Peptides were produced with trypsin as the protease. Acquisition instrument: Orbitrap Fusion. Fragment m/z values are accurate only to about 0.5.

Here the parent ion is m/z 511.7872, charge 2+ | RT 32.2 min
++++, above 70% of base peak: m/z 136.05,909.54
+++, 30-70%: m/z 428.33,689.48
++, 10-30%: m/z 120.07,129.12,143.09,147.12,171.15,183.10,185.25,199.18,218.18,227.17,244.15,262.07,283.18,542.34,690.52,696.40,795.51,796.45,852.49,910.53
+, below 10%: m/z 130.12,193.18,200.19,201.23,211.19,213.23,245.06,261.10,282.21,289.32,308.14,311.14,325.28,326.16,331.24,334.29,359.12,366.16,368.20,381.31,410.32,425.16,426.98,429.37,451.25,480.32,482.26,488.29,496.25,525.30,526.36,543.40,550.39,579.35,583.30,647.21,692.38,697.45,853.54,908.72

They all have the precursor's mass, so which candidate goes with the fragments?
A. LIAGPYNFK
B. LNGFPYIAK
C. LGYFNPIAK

Option C: LGYFNPIAK. Matches (b and y ions) = 5 for A, 6 for B and 12 for C.

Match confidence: 0.99
Assignments:
136.05 immonium Y
909.54 y8
428.33 y4
689.48 y6
852.49 y7
218.18 y2
542.34 y5
910.53 y8 13C
171.15 b2
143.09 a2
147.12 y1
120.07 immonium F
690.52 y6 13C
129.12 y1-H2O
429.37 y4 13C
853.54 y7 13C
543.40 y5 13C
525.30 y5-NH3
331.24 y3
334.29 b3
410.32 y4-H2O
692.38 b6